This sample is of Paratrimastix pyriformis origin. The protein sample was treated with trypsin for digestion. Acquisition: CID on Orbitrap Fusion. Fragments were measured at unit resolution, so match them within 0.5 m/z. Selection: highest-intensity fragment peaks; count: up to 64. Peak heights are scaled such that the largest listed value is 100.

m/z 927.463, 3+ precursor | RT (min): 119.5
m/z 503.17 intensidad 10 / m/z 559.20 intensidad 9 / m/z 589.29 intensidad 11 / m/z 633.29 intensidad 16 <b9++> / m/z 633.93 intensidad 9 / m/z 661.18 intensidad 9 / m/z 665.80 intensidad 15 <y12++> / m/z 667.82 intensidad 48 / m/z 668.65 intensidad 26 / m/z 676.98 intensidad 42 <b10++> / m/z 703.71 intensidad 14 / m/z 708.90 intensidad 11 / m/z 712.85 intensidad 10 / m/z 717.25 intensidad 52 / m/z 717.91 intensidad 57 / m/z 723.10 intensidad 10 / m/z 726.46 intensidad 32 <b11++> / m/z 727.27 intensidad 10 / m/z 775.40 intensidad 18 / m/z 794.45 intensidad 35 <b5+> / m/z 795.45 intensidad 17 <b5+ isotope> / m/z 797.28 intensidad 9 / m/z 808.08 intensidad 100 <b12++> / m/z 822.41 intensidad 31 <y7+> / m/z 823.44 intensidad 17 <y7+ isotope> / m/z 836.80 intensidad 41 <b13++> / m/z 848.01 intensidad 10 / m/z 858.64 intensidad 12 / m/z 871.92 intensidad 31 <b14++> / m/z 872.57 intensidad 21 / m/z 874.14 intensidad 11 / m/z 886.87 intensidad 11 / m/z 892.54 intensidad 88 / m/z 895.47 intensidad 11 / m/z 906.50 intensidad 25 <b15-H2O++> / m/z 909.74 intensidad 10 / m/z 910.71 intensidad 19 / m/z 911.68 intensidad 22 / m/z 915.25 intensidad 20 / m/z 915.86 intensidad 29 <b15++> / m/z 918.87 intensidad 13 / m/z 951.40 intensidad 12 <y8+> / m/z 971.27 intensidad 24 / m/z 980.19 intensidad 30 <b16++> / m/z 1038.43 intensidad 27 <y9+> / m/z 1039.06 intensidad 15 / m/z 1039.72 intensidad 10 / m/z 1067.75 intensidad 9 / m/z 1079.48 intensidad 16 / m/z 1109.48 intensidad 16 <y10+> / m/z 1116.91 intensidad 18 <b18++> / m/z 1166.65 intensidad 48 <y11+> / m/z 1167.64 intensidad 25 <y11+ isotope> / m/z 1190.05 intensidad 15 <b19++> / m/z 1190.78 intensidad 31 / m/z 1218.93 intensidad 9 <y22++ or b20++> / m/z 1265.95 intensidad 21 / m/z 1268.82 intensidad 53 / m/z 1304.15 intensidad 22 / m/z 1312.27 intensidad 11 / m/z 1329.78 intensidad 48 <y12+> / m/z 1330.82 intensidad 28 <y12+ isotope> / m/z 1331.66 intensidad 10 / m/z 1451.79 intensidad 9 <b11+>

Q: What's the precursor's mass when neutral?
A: 2779.367 Da, the result of (m/z minus 1.00728) times 3.

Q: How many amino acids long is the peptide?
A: Residue count: 23.

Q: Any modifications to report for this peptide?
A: Yes, the peptide carries a TMT 6/10/11-plex tag on the N-terminus, carbamidomethylation on C17 and oxidation on M19.

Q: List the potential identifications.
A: [TMT6plex]-DHLQAPIFNSVYGASEC[Carbamidomethyl]IM[Oxidation]GVAR
Estimated probability: 99%